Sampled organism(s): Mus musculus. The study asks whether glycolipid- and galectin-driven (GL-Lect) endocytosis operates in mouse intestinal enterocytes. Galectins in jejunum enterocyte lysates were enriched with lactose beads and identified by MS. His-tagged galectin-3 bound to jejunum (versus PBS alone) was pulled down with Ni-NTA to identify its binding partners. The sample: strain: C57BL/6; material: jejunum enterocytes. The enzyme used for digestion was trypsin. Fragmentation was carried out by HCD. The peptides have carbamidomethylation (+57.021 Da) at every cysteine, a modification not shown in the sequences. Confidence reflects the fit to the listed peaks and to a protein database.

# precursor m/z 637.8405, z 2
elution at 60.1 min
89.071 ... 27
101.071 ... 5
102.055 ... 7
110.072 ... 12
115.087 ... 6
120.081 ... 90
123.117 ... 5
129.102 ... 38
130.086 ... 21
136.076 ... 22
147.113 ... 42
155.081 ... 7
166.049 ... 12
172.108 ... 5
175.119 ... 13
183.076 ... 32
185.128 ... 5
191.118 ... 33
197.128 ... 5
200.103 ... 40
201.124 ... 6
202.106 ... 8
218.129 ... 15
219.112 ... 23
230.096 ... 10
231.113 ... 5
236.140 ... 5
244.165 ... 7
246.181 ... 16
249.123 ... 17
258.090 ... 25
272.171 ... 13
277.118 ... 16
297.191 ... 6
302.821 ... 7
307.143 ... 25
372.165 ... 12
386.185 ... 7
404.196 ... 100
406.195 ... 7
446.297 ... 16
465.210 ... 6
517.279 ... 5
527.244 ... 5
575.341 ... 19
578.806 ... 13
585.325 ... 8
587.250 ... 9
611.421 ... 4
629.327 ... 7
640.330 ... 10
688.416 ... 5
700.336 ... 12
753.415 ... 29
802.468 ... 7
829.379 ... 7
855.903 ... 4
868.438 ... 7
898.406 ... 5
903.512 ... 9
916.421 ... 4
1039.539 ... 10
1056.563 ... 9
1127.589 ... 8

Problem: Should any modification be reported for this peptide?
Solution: Yes, the peptide is modified: oxidation on H3.

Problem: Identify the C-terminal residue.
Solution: K (lysine).

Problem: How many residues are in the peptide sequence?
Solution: Residues: 11.

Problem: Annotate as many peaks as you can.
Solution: 102.055 is imm. E | 110.072 is imm. H | 120.081 is imm. F | 129.102 is y1-H2O | 130.086 is y1-NH3 | 147.113 is y1 | 191.118 is a2 | 219.112 is b2 | 246.181 is y2 | 372.165 is b3 | 406.195 is b7-H2O++ | 446.297 is y4 | 575.341 is y5 | 587.250 is b5 | 629.327 is parent-NH3++ | 688.416 is y6 | 700.336 is b6 | 802.468 is y7 | 829.379 is b7 | 898.406 is b8-H2O | 903.512 is y8 | 916.421 is b8 | 1039.539 is y9-NH3 | 1056.563 is y9 | 1127.589 is y10

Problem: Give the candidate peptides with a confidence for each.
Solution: FAH(+15.99)TNIESLVK (90%)

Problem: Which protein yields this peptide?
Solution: Protein disulfide-isomerase A3 (Pdia3, P27773), residues 184 to 194.

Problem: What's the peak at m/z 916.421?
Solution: The peak at m/z 916.421 comes from b8, that is, the first 8 residues (FAHTNIES), charge 1+.

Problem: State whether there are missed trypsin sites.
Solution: The peptide contains none.

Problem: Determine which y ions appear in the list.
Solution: y1, y2, y4, y5, y6, y7, y8, y9 and y10.